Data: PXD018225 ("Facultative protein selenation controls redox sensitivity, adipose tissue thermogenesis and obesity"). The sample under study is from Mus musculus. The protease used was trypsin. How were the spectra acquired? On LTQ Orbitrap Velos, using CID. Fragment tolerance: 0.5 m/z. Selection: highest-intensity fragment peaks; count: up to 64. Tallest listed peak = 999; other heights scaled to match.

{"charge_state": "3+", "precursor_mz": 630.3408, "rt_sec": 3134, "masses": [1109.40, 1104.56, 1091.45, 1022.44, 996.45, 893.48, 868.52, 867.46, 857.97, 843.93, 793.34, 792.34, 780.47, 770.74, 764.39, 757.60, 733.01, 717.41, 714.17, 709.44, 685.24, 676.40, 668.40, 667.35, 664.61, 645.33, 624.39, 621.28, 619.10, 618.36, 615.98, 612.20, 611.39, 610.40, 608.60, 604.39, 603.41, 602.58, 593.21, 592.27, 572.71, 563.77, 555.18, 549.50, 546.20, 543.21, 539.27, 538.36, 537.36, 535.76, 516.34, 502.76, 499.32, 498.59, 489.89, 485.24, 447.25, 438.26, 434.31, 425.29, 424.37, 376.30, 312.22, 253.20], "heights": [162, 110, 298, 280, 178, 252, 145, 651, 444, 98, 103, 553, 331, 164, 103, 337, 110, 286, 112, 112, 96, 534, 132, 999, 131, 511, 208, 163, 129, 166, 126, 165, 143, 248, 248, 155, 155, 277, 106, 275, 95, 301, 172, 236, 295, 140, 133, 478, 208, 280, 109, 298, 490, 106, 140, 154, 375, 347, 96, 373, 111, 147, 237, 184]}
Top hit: [TMT6plex]-NATEFTESLELLHR
Confidence: very high
Modified residues: a TMT 6/10/11-plex tag on the N-terminus
Elemental formula: C80[13C]4H134N21[15N]O27
Theoretical neutral mass: 1887.9893 Da
Error: +5.9 ppm
Explained intensity: 53%
Measured neutral mass: 1888.001 Da
Stretches of unproven order: N1-T3
Marked peaks:
y_2	312.22
y_3	425.29
y_7^2	434.31
b_6^2	447.25
b_7-H2O^2	502.76
b_3	516.34
y_4	538.36
y_4 iso1	539.27
y_9^2	549.50
b_8^2	555.18
parent-H2O^3	624.39
b_4	645.33
y_5	667.35
y_5 iso1	668.40
b_10^2	676.40
b_11^2	733.01
a_5 or y_13-H2O^2	764.39
y_6	780.47
b_5	792.34
b_5 iso1	793.34
b_13^2	857.97
y_7	867.46
y_7 iso1	868.52
b_6	893.48
y_8	996.45
b_7	1022.44